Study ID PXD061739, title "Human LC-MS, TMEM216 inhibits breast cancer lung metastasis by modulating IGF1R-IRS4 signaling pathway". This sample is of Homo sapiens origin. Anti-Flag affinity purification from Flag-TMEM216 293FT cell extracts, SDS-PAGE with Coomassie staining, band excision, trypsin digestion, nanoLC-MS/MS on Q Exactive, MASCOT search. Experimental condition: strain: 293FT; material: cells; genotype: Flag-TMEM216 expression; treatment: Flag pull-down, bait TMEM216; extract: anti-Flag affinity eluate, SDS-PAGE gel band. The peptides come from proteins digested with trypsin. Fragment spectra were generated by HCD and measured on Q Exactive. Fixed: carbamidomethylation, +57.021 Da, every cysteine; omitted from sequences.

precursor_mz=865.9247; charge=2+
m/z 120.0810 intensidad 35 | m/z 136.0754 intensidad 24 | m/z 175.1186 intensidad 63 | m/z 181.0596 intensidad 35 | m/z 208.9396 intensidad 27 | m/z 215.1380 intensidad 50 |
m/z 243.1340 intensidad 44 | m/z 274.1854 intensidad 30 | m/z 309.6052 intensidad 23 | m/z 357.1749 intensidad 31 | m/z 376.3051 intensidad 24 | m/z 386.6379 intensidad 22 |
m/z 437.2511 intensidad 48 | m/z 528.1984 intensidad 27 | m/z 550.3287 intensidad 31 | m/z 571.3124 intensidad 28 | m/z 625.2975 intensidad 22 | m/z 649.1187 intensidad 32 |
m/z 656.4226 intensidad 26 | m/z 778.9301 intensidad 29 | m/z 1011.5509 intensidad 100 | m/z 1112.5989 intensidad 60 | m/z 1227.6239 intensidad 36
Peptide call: IENM[Oxidation]DTFSNLLYVR (confidence 0.99)
Modifications: oxidation on M4; Calculated monoisotopic mass: 1729.8345 Da; Precursor error: +0.2 ppm; Explained intensity: 65%; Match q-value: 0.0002; Protein: Cell division cycle protein 23 homolog (CDC23, Q9UJX2); Protein positions: 297-310; Taxon: Homo sapiens; Order not shown by the fragments: I1-E2, F7-L10
What each peak is: [(1011.5509, "y8"), (175.1186, "y1"), (1112.5989, "y9"), (215.1380, "a2"), (437.2511, "y3"), (243.1340, "b2"), (1227.6239, "y10"), (120.0810, "imm. F"), (550.3287, "y4"), (357.1749, "b3"), (274.1854, "y2"), (136.0754, "imm. Y")]